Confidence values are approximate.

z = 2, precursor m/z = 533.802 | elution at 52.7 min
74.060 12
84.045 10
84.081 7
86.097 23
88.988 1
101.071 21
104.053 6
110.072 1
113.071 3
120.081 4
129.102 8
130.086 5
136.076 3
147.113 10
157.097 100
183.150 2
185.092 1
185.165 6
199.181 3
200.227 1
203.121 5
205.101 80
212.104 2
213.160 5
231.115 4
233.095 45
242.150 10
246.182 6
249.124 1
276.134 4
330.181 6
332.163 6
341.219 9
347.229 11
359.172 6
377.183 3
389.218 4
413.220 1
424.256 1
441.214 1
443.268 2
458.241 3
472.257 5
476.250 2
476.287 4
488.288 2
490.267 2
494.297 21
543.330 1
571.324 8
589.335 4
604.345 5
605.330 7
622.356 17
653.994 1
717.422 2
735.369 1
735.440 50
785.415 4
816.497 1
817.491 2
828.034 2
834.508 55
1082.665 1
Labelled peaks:
147.113: y1 +K
246.182: y2 +V
347.229: y3 +T
494.297: y4 +F
622.356: y5 +Q
735.440: y6 +L
834.508: y7 +V
233.095: b2 +TM
332.163: b3 +V
129.102: y1-18
130.086: y1-17
476.287: y4-18
604.345: y5-18
605.330: y5-17
717.422: y6-18
816.497: y7-18
74.060: a1
205.101: a2
185.165: internal VL-28
203.121: internal MV-28
213.160: internal VL
231.115: internal MV
242.150: internal LQ
249.124: internal FT
276.134: internal QF
341.219: internal VLQ
359.172: internal QFT-18
377.183: internal QFT
389.218: internal LQF
472.257: internal MVLQ
476.250: internal QFTV
488.288: internal VLQF
490.267: internal LQFT
84.045: immonium Q-17
84.081: immonium K-17
86.097: immonium L/I
101.071: immonium Q
104.053: immonium M
120.081: immonium F
Proposed sequence: TMVLQFTVK
Probability correct: 99%
Other possibilities: -
Modified residues: none
Molecular formula: C49H83N11O13S
Monoisotopic mass: 1065.5893 Da
Matched intensity: 76%
Cleavages seen: 7 of 8
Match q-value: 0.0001
Precursor neutral mass: 1065.589 Da

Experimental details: Source organism: Schistosoma mansoni. Sample conditions: material: esophageal fragment; time: adult, 45 days after mouse infection. The proteins underwent trypsin digestion.